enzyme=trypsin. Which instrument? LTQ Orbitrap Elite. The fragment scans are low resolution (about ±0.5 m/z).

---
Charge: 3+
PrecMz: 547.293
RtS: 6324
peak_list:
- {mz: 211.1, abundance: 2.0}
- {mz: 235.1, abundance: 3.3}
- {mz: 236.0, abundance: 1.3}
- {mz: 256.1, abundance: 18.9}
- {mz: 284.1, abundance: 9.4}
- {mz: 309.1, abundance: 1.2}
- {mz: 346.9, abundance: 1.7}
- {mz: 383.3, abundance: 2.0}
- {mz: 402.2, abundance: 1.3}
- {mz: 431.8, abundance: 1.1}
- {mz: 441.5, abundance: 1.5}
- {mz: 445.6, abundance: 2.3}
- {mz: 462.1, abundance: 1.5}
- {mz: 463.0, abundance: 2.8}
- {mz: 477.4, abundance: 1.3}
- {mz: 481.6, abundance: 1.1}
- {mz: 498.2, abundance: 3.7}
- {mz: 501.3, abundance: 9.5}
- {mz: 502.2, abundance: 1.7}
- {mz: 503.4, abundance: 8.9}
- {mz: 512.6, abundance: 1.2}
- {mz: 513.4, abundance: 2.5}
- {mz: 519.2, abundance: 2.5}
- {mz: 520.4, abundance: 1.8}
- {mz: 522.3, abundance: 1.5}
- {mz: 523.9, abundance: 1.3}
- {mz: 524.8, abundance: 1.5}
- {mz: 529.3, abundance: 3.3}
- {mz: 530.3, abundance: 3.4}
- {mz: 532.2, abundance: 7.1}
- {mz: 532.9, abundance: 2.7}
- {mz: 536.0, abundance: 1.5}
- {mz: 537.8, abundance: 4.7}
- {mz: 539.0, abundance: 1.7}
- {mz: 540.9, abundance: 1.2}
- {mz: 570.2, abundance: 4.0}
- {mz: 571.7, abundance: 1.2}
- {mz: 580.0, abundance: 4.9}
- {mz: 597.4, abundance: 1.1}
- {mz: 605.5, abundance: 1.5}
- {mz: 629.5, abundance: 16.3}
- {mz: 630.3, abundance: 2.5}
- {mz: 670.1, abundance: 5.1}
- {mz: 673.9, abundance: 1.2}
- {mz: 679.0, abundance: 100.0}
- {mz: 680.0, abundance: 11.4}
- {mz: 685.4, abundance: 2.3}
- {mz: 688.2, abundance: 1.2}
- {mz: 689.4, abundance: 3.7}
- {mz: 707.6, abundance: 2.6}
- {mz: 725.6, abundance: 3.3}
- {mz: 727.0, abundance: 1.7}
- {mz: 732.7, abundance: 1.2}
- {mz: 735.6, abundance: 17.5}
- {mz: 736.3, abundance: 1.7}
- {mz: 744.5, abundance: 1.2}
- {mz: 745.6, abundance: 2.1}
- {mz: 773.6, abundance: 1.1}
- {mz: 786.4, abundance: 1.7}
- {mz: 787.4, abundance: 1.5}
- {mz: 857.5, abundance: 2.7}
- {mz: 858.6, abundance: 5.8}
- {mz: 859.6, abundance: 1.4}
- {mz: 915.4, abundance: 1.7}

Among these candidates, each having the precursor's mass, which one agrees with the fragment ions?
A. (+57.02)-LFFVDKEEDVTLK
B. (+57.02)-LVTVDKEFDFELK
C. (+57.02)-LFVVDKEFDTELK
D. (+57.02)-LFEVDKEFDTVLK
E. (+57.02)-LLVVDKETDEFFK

Option E, (+57.02)-LLVVDKETDEFFK. b and y ions with a match: 5 for A, 3 for B, 3 for C, 3 for D and 16 for E.

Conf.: fairly confident
Identified fragments: 256.1 = a2, 284.1 = b2, 570.2 = y4, 580.0 = y9²⁺, 629.5 = y10²⁺, 679.0 = y11²⁺, 685.4 = y5, 725.6 = b6, 735.6 = y12²⁺